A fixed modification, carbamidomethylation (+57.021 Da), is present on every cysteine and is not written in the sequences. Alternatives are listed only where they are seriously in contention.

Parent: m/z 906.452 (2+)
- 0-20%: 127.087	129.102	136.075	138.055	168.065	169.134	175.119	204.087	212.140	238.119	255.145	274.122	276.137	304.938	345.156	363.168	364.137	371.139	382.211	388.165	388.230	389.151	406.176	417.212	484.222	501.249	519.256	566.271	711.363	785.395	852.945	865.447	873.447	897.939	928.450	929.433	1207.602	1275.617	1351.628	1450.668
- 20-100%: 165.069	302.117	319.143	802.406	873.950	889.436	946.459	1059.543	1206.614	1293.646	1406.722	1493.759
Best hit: M(+15.99)K(+43.01)SISFIGSPTTDNVR
Match confidence: very likely
Molecular formula: C76H126N22O27S | Matched intensity: 68% | Protein match: Reelin (DPMN_004902, A0A9D4RW06) | Organism: Dreissena polymorpha
Assignments: y9 at 946.459; y12 at 1293.646; y10 at 1059.543; y14 at 1493.759; y11 at 1206.614; y7 at 802.406; b2 at 319.143; b2-NH3 at 302.117; y8 at 889.436; y13 at 1406.722; y3 at 388.230; y1 at 175.119; b3 at 406.176; b4-H2O at 501.249; b3-NH3 at 389.151; b3-H2O at 388.165; y9-H2O at 928.450; b4 at 519.256; b2-CH4SO at 255.145; parent-NH3 2+ at 897.939; y9-NH3 at 929.433

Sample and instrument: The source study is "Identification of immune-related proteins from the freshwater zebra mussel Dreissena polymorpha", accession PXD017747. Derived from Dreissena polymorpha. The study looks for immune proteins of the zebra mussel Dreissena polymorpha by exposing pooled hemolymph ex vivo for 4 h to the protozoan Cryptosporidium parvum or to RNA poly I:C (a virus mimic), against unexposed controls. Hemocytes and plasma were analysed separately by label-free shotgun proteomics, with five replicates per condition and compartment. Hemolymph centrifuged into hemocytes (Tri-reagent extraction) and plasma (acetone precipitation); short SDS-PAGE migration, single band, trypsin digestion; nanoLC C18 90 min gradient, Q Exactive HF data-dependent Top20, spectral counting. Proteolysis: trypsin. MS used: Q Exactive HF.